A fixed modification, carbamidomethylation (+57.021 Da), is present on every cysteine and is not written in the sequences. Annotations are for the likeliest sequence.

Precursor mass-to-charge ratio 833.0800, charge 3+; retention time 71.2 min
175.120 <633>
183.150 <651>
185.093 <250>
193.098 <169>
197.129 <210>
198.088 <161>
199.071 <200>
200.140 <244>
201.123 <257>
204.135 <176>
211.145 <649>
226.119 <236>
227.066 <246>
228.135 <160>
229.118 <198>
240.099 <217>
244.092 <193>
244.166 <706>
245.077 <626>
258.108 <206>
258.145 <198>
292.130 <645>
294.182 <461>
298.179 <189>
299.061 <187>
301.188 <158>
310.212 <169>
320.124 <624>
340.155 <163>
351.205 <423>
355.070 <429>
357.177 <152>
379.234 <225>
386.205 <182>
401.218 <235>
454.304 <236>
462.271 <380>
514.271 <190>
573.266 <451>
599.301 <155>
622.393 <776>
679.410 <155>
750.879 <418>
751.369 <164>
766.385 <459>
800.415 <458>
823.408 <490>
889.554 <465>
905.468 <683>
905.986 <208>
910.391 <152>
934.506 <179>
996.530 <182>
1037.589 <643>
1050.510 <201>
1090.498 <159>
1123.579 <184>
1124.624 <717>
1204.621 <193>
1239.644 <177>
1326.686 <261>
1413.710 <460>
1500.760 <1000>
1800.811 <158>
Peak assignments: 294.182 is y2; 462.271 is y4; 1037.589 is y9; 1124.624 is y10; 1239.644 is y11; 1326.686 is y12; 1413.710 is y13; 1500.760 is y14; 750.879 is y14²⁺; 800.415 is y15²⁺; 905.468 is y17²⁺; 245.077 is b2; 227.066 is b2-H2O; 340.155 is b3-H2O; 298.179 is int(SPL); 310.212 is int(PLV); 357.177 is int(LDQ)
Possible identities: {"EDLDQSPLVSSSDSPPRPQPAFK": "99%"}
Modifications: none | Calculated mass: 2496.2132 Da | Intensity explained: 34% | Backbone bonds with an ion: 11 of 22 | Measured neutral mass: 2496.218 Da | Stretches of unproven order: E1-D2, L3-S6, P7-L8, P15-Q19, P20-A21, F22-K23

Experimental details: This one is from Homo sapiens. Sample details: material: lymph node metastasis tissue; clinical group: metastatic melanoma; extract: tryptic peptides, SCX fractionated; method: nano-LC C18, Q Exactive top10 DDA; fraction: SCX fraction 60 mM KCl. Protein cleavage by trypsin. The experiment used HCD for fragmentation.